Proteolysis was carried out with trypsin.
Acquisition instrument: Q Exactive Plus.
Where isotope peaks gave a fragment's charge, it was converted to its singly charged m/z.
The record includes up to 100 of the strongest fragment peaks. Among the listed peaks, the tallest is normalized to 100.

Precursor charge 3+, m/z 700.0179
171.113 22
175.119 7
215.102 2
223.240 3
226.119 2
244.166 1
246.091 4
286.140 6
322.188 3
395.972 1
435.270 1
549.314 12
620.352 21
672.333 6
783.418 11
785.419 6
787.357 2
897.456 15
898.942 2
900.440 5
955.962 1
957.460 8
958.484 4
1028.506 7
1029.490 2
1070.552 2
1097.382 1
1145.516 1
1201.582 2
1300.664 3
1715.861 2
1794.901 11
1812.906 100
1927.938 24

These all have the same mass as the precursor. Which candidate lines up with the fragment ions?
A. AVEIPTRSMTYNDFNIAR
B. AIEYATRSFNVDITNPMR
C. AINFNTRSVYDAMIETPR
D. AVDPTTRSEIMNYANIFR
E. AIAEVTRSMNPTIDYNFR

D, namely AVDPTTRSEIMNYANIFR. Matched b and y ion counts: 4 for A, 2 for B, 3 for C, 16 for D and 3 for E.

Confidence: 99%
Peak assignments: 171.113: b2, 175.119: y1, 215.102: int(VD), 246.091: int(MN), 286.140: b3, 322.188: y2, 435.270: y3, 549.314: y4, 620.352: y5, 672.333: int(PTTRSE), 783.418: y6, 897.456: y7, 955.962: y16-NH3 2+, 957.460: b9, 1028.506: y8, 1070.552: b10, 1201.582: b11, 1715.861: y14, 1794.901: y15-H2O, 1812.906: y15, 1927.938: y16